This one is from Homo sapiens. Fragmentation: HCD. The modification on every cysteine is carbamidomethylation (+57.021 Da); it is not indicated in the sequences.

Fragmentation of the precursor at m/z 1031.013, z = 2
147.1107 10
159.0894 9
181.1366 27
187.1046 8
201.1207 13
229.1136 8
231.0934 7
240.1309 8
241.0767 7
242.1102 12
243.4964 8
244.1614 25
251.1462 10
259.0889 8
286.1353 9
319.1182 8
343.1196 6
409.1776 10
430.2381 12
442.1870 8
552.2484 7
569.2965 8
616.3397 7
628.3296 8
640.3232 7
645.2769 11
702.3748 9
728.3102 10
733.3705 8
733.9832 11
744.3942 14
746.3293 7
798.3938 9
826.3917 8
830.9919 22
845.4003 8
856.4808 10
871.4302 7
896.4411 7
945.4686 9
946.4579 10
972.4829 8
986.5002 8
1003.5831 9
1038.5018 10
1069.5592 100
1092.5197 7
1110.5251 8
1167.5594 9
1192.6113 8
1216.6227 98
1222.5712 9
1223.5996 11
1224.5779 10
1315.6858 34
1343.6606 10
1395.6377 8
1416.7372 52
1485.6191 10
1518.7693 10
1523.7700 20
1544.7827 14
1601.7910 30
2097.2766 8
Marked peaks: 147.1107 y1+; 159.0894 imm(W); 187.1046 internal VS; 201.1207 internal TV; 229.1136 internal EV; 244.1614 y2+; 286.1353 internal EVG; 430.2381 y3+; 442.1870 b5-H2O+; 616.3397 y5+; 645.2769 b8+; 728.3102 b9-H2O+; 744.3942 y7+; 746.3293 b9+; 845.4003 b10+; 871.4302 y18-H2O++; 1069.5592 y10+; 1216.6227 y11+; 1315.6858 y12+; 1416.7372 y13+; 1544.7827 y15+; 1601.7910 y16+
Assignment: SDVSAGGATVFPEVGASVWPK - near certain, 99%
Chemical formula: C93H141N23O30 | Matched intensity: 55% | Cleavages seen: 11 of 20 | Protein: Prolyl 4-hydroxylase subunit alpha-1 (P4HA1, P13674) | Observed mass: 2060.011 Da | Residues whose order the peaks leave open: S1-A5, G7-A8, P12-V14, G15-A16, S17-V18